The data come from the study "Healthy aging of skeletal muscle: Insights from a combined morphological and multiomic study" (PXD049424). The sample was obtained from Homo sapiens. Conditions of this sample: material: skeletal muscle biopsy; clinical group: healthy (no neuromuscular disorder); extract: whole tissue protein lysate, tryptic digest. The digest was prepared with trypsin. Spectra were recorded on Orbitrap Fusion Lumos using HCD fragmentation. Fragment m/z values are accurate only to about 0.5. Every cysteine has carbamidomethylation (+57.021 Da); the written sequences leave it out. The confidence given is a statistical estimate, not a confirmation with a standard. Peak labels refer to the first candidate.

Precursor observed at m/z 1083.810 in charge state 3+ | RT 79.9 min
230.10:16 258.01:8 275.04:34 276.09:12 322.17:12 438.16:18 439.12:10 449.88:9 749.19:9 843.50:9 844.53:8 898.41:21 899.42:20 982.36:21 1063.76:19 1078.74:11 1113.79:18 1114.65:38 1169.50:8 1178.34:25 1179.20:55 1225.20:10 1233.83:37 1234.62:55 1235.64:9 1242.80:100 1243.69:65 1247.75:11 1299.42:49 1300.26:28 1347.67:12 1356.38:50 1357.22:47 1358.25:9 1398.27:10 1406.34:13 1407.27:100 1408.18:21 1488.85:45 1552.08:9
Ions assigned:
258.01: b2-NH3
275.04: b2
322.17: y2
438.16: b3
749.19: b6-NH3
982.36: y15++
1063.76: y16++
1113.79: y17++
1169.50: y18-H2O++
1178.34: y18++
1242.80: y19++
1299.42: y20++
1356.38: y21++
Ranked matches: {"CNYTNIQETYFEVTELTEDQ[Deamidated]RYEFR": 0.75}
Measured neutral mass: 3248.408 Da